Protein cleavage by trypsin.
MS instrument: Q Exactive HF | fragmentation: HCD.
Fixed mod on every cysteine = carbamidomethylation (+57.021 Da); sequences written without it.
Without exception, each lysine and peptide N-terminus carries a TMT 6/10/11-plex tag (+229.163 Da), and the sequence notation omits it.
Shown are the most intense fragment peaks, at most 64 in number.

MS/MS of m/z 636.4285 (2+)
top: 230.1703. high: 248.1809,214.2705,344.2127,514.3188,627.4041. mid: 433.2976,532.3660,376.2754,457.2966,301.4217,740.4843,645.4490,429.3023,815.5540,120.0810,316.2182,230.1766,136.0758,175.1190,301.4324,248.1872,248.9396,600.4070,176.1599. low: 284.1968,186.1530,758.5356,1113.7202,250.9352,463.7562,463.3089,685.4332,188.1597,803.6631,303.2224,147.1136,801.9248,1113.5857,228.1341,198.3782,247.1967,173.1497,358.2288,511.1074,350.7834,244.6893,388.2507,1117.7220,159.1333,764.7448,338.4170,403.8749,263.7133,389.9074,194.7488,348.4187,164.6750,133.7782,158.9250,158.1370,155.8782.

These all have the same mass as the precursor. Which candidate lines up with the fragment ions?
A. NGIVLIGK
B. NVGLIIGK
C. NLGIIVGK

Chosen: C (NLGIIVGK).

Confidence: firm
Peak labels: 230.1703 [intact tag], 284.1968 [LGI internal], 316.2182 [a1], 344.2127 [b1], 376.2754 [y1], 429.3023 [a2], 433.2976 [y2], 457.2966 [b2], 514.3188 [b3], 532.3660 [y3], 627.4041 [b4], 645.4490 [y4], 740.4843 [b5], 758.5356 [y5], 815.5540 [y6]